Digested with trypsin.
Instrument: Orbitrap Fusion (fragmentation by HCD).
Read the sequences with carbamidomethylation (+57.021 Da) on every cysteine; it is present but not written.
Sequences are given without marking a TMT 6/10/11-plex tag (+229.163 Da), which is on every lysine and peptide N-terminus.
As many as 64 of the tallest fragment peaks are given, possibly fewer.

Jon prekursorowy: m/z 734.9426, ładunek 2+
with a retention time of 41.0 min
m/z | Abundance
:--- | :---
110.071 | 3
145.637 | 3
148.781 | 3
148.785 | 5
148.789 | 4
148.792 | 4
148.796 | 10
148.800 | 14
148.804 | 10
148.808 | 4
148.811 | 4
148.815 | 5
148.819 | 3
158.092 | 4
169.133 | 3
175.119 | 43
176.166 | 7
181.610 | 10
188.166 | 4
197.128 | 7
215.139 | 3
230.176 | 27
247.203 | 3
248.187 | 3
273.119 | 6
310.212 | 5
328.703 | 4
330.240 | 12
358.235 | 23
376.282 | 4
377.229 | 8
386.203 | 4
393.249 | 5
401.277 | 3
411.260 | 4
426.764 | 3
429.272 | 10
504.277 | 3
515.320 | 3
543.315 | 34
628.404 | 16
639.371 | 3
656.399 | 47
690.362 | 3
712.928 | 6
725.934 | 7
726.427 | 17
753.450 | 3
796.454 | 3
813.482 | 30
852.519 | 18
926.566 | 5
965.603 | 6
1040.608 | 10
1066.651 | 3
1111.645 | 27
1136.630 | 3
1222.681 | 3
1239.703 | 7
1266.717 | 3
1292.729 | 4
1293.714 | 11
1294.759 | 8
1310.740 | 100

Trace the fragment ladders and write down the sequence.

Precursor record: m/z 734.9426 | charge 2+ | neutral mass 1467.871 Da.

y series, C-terminal residue first, counted from water plus a proton (19.018):
y1 175.119: +156.101 = R
y(n) 504.277: +329.158 = an open gap
y(n) 813.482: +309.205 = an open gap
y(n) 926.566: +113.084 = L/I
y(n) 1040.608: +114.042 = N
y(n) 1111.645: +71.037 = A
Taking the last y ion from MH+ leaves 357.23 = Q with the terminal +229.16

b ladder (N-terminus first), start = proton (1.007):
b1 358.235: +357.228 = Q with the terminal +229.16
b2 429.272: +71.037 = A
b3 543.315: +114.043 = N
b4 656.399: +113.084 = L/I
b5 753.450: +97.051 = P
b6 852.519: +99.069 = V
b7 965.603: +113.084 = L/I
b8 1066.651: +101.048 = T
b10 1294.759: +228.108 = maybe D + L/I, or E + V, or M + P; order not shown
From the end of the b ladder to the whole peptide (MH+, less water): 156.11 = R

These steps get as far as QANLPVLT[228.108 Da]R, leaving the gaps open. Each L may be isoleucine.

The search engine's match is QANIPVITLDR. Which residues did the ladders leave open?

228.108: LD, 228.111 by calculation
The peptide's calculated mass is 1467.861 Da.

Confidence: 0.99
Marked peaks:
158.092: y1-NH3
169.133: internal PV-CO
175.119: y1
197.128: internal PV
215.139: internal IT
273.119: y2-NH3
310.212: internal IPV
330.240: a1
358.235: b1
386.203: y3-NH3
401.277: a2
411.260: b2-H2O
429.272: b2
504.277: y4
515.320: a3
543.315: b3
628.404: a4
639.371: b4-NH3
656.399: b4
725.934: parent-H2O²⁺
726.427: parent-NH3²⁺
753.450: b5
796.454: y7-NH3
813.482: y7
852.519: b6
926.566: y8
965.603: b7
1040.608: y9
1066.651: b8
1111.645: y10
1294.759: b10